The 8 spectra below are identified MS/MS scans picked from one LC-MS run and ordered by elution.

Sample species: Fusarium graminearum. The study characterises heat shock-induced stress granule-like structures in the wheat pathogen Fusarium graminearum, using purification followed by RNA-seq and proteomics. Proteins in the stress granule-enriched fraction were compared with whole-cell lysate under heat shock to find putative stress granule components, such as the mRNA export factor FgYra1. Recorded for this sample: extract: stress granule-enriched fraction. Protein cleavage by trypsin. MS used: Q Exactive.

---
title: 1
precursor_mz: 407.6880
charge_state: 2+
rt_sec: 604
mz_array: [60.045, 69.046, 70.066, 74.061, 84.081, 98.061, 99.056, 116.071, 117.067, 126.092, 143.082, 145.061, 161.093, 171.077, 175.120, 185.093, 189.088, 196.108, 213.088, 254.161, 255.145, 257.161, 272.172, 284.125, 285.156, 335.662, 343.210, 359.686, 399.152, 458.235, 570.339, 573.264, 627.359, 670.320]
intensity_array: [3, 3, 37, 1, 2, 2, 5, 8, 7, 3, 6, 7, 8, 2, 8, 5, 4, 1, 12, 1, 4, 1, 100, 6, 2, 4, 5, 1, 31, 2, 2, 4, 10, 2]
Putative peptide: GSPDADPR
Confidence in the match: 99%
Modified residues: none; Mass error: -0.3 ppm; Matched intensity: 78%; Precursor neutral mass: 813.361 Da
Ion assignments: 60.045 -> imm(S) | 70.066 -> imm(P) | 117.067 -> a2 | 145.061 -> b2 | 175.120 -> y1 | 185.093 -> int. SP | 213.088 -> int. PD | 254.161 -> y2-H2O | 255.145 -> y2-NH3 | 272.172 -> y2 | 284.125 -> int. PDA | 335.662 -> y6(2+) | 399.152 -> int. PDAD | 458.235 -> y4 | 573.264 -> y5 | 670.320 -> y6

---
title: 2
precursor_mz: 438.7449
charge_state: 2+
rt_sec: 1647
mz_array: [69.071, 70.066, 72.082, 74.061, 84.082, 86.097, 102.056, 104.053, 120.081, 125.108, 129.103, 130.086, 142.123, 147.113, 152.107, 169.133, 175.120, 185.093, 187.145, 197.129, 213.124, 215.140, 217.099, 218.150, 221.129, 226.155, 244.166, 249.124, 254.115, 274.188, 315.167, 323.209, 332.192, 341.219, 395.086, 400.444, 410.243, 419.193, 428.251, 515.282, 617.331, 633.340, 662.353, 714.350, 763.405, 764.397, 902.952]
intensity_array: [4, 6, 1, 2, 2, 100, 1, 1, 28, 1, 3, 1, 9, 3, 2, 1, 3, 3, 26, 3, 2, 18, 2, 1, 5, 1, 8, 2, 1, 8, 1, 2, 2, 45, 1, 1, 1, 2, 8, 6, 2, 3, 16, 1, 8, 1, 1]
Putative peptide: ITFSSPPK
Confidence in the match: 99%
Modified residues: none; Mass error: -0.0 ppm; Matched intensity: 85%; Source protein: Uncharacterized protein (FUG_LOCUS89403, A0A2H3HL50); Precursor neutral mass: 875.475 Da
Ion assignments: 70.066 -> imm(P) | 74.061 -> imm(T) | 84.082 -> imm(K-NH3) | 86.097 -> imm(L/I) | 120.081 -> imm(F) | 129.103 -> y1-H2O | 130.086 -> y1-NH3 | 147.113 -> y1 | 185.093 -> int. SP | 187.145 -> a2 | 197.129 -> b2-H2O | 215.140 -> b2 | 221.129 -> int. TF-CO | 226.155 -> y2-H2O | 244.166 -> y2 | 249.124 -> int. TF | 323.209 -> y3-H2O | 341.219 -> y3 | 410.243 -> y4-H2O | 419.193 -> int. FSSP | 428.251 -> y4 | 515.282 -> y5 | 662.353 -> y6 | 763.405 -> y7

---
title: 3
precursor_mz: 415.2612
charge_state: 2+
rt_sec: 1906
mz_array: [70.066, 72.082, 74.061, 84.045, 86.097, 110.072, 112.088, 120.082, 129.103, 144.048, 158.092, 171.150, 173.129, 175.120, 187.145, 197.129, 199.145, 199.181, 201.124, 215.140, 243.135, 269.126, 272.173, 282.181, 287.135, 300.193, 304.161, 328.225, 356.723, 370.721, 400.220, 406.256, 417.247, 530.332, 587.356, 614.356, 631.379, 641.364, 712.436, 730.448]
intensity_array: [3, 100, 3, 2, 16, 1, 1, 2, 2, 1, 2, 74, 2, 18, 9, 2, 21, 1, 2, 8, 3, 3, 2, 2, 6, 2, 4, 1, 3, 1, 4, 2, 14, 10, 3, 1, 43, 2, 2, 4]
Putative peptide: VVTLIER
Confidence in the match: 98%
Modified residues: none; Mass error: +1.1 ppm; Matched intensity: 94%; Precursor neutral mass: 828.508 Da
Ion assignments: 72.082 -> imm(V) | 74.061 -> imm(T) | 84.045 -> imm(E-H2O) | 86.097 -> imm(L/I) | 112.088 -> imm(R-NH3) | 158.092 -> y1-NH3 | 171.150 -> a2 | 173.129 -> int. VT-CO | 175.120 -> y1 | 187.145 -> int. TL-CO | 197.129 -> int. TL-H2O | 199.145 -> b2 | 201.124 -> int. VT | 215.140 -> int. TL | 243.135 -> int. IE | 282.181 -> b3-H2O | 287.135 -> y2-NH3 | 300.193 -> b3 | 304.161 -> y2 | 328.225 -> int. TLI | 356.723 -> y6-H2O(2+) | 400.220 -> y3-NH3 | 406.256 -> p-H2O(2+) | 417.247 -> y3 | 530.332 -> y4 | 614.356 -> y5-NH3 | 631.379 -> y5 | 712.436 -> y6-H2O | 730.448 -> y6

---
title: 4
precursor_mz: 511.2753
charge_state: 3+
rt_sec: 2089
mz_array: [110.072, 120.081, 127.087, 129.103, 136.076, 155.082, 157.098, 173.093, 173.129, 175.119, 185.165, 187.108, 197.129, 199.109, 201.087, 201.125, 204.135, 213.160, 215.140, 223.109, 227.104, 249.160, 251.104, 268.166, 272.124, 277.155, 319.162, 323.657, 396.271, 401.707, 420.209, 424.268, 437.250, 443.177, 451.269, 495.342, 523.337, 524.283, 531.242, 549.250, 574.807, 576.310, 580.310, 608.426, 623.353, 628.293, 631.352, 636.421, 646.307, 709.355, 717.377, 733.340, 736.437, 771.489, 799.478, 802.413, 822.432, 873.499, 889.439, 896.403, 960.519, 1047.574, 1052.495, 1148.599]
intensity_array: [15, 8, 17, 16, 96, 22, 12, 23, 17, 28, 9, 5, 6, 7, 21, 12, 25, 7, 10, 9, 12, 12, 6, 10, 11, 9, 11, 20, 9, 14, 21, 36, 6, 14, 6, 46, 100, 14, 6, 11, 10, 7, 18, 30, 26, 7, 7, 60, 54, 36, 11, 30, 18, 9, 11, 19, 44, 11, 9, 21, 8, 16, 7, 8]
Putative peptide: RGPLVIYSPETDGK
Confidence in the match: 99%
Modified residues: none; Mass error: -0.1 ppm; Matched intensity: 62%; Precursor neutral mass: 1530.804 Da
Ion assignments: 127.087 -> int. GP-CO | 129.103 -> y1-H2O | 136.076 -> imm(Y) | 155.082 -> int. GP | 185.165 -> int. LV-CO | 187.108 -> y2-NH3 | 199.109 -> int. PE-CO | 204.135 -> y2 | 213.160 -> int. LV | 223.109 -> int. YS-CO | 227.104 -> int. PE | 249.160 -> int. IY-CO | 251.104 -> int. YS | 268.166 -> int. GPL | 277.155 -> int. IY | 319.162 -> y3 | 323.657 -> y6(2+) | 396.271 -> a4 | 420.209 -> y4 | 424.268 -> b4 | 443.177 -> int. PETD | 495.342 -> a5 | 523.337 -> b5 | 531.242 -> y5-H2O | 549.250 -> y5 | 608.426 -> a6 | 628.293 -> y6-H2O | 636.421 -> b6 | 646.307 -> y6 | 733.340 -> y7 | 771.489 -> a7 | 799.478 -> b7 | 896.403 -> y8

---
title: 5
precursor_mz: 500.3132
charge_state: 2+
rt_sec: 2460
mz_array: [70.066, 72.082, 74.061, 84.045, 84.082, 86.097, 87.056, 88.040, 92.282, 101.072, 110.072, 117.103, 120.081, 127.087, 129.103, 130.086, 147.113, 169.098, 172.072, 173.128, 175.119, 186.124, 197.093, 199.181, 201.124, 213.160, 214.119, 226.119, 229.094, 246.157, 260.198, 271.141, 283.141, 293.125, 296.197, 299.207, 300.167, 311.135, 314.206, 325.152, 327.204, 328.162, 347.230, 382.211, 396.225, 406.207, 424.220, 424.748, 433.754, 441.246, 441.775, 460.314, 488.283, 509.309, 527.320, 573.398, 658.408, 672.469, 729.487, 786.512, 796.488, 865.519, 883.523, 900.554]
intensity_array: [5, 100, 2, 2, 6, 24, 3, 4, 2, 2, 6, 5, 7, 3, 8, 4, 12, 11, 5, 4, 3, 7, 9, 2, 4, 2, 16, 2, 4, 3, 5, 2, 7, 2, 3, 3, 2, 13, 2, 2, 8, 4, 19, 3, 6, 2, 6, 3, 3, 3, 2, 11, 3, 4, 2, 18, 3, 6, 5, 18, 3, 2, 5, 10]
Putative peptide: VNGGVLISIK
Confidence in the match: 99%
Modified residues: none; Mass error: -0.6 ppm; Matched intensity: 75%; Source protein: rRNA 2'-O-methyltransferase fibrillarin (FUG_LOCUS512013, A0A2H3HP16); Precursor neutral mass: 998.612 Da
Ion assignments: 72.082 -> imm(V) | 84.082 -> imm(K-NH3) | 86.097 -> imm(L/I) | 87.056 -> imm(N) | 129.103 -> y1-H2O | 130.086 -> y1-NH3 | 147.113 -> y1 | 172.072 -> int. NG | 173.128 -> int. IS-CO | 186.124 -> a2 | 197.093 -> b2-NH3 | 201.124 -> int. IS | 213.160 -> int. VL | 214.119 -> b2 | 229.094 -> int. NGG | 260.198 -> y2 | 271.141 -> b3 | 296.197 -> int. LIS-H2O | 300.167 -> a4 | 311.135 -> b4-NH3 | 314.206 -> int. LIS | 327.204 -> int. GGVL | 328.162 -> b4 | 347.230 -> y3 | 441.775 -> y9-H2O(2+) | 460.314 -> y4 | 573.398 -> y5 | 672.469 -> y6 | 729.487 -> y7 | 786.512 -> y8 | 883.523 -> y9-NH3 | 900.554 -> y9

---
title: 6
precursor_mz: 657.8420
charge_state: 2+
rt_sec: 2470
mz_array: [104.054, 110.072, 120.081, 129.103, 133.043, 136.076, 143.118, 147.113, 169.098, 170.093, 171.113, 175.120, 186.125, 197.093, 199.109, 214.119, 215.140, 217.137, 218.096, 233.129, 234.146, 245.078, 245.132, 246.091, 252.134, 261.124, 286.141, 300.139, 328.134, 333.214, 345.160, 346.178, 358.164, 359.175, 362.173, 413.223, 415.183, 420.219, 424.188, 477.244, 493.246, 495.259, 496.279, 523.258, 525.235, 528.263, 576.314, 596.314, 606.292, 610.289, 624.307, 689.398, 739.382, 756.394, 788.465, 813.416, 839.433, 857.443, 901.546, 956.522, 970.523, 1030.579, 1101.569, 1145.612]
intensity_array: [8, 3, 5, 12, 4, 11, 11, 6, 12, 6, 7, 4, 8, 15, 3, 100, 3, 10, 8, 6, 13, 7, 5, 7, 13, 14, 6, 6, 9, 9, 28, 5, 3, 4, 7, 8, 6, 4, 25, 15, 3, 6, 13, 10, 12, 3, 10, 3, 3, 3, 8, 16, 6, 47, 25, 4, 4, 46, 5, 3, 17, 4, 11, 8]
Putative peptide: VNMITPYYVSK
Confidence in the match: 99%
Modified residues: none; Mass error: +0.4 ppm; Matched intensity: 68%; Source protein: 5'-hydroxyaverantin dehydrogenase (FUG_LOCUS18869, A0A2H3GTN4); Precursor neutral mass: 1313.669 Da
Ion assignments: 104.054 -> imm(M) | 129.103 -> y1-H2O | 136.076 -> imm(Y) | 147.113 -> y1 | 186.125 -> a2 | 197.093 -> b2-NH3 | 199.109 -> int. TP | 214.119 -> b2 | 215.140 -> int. IT | 217.137 -> int. MI-CO | 218.096 -> int. NM-CO | 233.129 -> int. PY-CO | 234.146 -> y2 | 245.132 -> int. MI | 246.091 -> int. NM | 261.124 -> int. PY | 328.134 -> b3-NH3 | 333.214 -> y3 | 345.160 -> b3 | 346.178 -> int. MIT | 359.175 -> int. NMI | 362.173 -> int. TPY | 420.219 -> y7-H2O(2+) | 424.188 -> int. PYY | 496.279 -> y4 | 523.258 -> int. PYYV | 525.235 -> int. TPYY | 610.289 -> int. PYYVS | 756.394 -> y6 | 839.433 -> y7-H2O | 857.443 -> y7 | 970.523 -> y8 | 1101.569 -> y9
Likely co-fragmented peptide: AVDEIVLVGGSTR, charge 2, m/z 658.36; its peaks: 171.113 -> b2 | 175.120 -> y1 | 286.141 -> b3 | 415.183 -> b4 | 477.244 -> y5 | 576.314 -> y6 | 689.398 -> y7 | 788.465 -> y8 | 901.546 -> y9

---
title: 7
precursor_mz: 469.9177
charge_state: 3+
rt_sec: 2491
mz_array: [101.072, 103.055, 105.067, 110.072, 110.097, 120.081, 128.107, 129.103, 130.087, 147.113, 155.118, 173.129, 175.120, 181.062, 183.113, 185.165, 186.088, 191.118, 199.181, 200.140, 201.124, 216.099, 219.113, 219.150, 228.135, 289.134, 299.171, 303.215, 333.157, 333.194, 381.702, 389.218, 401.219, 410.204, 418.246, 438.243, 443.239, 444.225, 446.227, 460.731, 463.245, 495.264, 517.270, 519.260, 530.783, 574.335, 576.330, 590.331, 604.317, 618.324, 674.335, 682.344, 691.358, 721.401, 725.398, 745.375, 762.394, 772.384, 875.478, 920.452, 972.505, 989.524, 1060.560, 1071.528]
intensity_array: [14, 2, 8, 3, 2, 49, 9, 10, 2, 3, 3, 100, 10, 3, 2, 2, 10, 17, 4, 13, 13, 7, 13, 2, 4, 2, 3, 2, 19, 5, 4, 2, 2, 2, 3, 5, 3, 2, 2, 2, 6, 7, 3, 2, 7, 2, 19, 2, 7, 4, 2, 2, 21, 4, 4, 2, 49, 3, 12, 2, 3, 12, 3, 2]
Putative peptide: TVFANIADIC(+57.02)KR
Confidence in the match: 99%
Modified residues: carbamidomethylation on C10; Mass error: -2.0 ppm; Matched intensity: 77%; Source protein: Translation initiation factor IF2/IF5 domain-containing protein (FUG_LOCUS179050, A0A2H3GNT0); Precursor neutral mass: 1406.731 Da
Ion assignments: 120.081 -> imm(F) | 173.129 -> a2 | 175.120 -> y1 | 183.113 -> b2-H2O | 186.088 -> int. AN | 191.118 -> int. FA-CO | 200.140 -> int. NI-CO | 201.124 -> b2 | 219.113 -> int. FA | 228.135 -> int. NI | 289.134 -> int. C(+57.02)K | 299.171 -> int. ANI | 303.215 -> y2 | 333.157 -> int. FAN | 381.702 -> y6(2+) | 401.219 -> b4-H2O | 438.243 -> y7(2+) | 463.245 -> y3 | 495.264 -> y8(2+) | 530.783 -> y9(2+) | 576.330 -> y4 | 604.317 -> y10(2+) | 674.335 -> y5-NH3 | 691.358 -> y5 | 745.375 -> y6-NH3 | 762.394 -> y6 | 875.478 -> y7 | 972.505 -> y8-NH3 | 989.524 -> y8 | 1060.560 -> y9
Likely co-fragmented peptide: KFEGGVIIITHSAEFTK, charge 4, m/z 470.01; its peaks: 147.113 -> y1 | 519.260 -> b5 | 618.324 -> b6 | 682.344 -> y6 | 920.452 -> y8

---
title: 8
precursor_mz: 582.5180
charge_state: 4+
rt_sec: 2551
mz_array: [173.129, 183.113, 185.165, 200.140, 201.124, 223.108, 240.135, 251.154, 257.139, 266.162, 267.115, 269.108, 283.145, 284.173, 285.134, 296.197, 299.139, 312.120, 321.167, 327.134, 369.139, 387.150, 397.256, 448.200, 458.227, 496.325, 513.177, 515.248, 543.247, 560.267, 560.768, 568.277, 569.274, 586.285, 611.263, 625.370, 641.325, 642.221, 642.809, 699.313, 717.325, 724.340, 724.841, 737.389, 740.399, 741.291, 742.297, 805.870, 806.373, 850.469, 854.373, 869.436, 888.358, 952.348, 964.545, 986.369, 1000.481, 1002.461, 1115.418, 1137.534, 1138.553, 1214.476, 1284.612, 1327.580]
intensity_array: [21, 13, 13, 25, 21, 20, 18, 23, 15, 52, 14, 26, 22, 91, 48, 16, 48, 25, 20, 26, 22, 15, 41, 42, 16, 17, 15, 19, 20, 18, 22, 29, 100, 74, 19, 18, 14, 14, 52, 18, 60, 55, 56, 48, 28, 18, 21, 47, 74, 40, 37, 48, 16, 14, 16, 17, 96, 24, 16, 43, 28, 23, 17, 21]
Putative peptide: AKEEAGMYYFHMEDEVLHK
Confidence in the match: 99%
Modified residues: none; Mass error: +1.3 ppm; Matched intensity: 69%; Source protein: Protein BCP1 (BCP1, Q4HZK7); Precursor neutral mass: 2326.043 Da
Ion assignments: 183.113 -> b2-NH3 | 200.140 -> b2 | 251.154 -> int. LH | 266.162 -> y2-H2O | 269.108 -> int. HM | 284.173 -> y2 | 285.134 -> b6-NH3(2+) | 299.139 -> int. YY-CO | 327.134 -> int. YY | 387.150 -> int. EEAG | 397.256 -> y3 | 448.200 -> int. YFH | 458.227 -> b4 | 496.325 -> y4 | 513.177 -> int. HMED | 560.267 -> y9-H2O(2+) | 560.768 -> y9-H2O(2+) M+1 | 568.277 -> b6-H2O | 569.274 -> y9(2+) | 586.285 -> b6 | 611.263 -> int. YYFH | 625.370 -> y5 | 642.809 -> y10(2+) | 699.313 -> b7-H2O | 717.325 -> b7 | 724.340 -> y11(2+) | 724.841 -> y11(2+) M+1 | 740.399 -> y6 | 805.870 -> y12(2+) | 806.373 -> y12(2+) M+1 | 869.436 -> y7 | 1000.481 -> y8 | 1137.534 -> y9 | 1284.612 -> y10 | 1327.580 -> b11